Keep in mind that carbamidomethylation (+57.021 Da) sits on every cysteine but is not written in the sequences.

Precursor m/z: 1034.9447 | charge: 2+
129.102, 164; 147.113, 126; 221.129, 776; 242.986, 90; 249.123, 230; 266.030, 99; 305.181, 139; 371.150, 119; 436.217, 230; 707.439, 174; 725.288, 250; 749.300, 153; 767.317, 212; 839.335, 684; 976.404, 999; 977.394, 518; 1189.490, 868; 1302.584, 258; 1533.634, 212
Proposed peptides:
1. TFGTECALNVHNCEMGTK (near certain)
PTMs: only the fixed ones
Precursor error: -3.1 ppm
Bonds covered: 10 of 17
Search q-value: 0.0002
Source protein: Uncharacterized protein LOC102656354 (LOC102656354, A0A7M7IJL8)
What each peak is:
976.40 → y8
1189.49 → y10
221.13 → a2
839.34 → y7
977.39 → b9-NH3
1302.58 → y11
725.29 → y6
249.12 → b2
436.22 → y4
767.32 → b7
1533.63 → y13
129.10 → y1-H2O
749.30 → b7-H2O
305.18 → y3
147.11 → y1

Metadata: Origin (species): Apis mellifera. Digestion enzyme: trypsin. The data come from Q Exactive.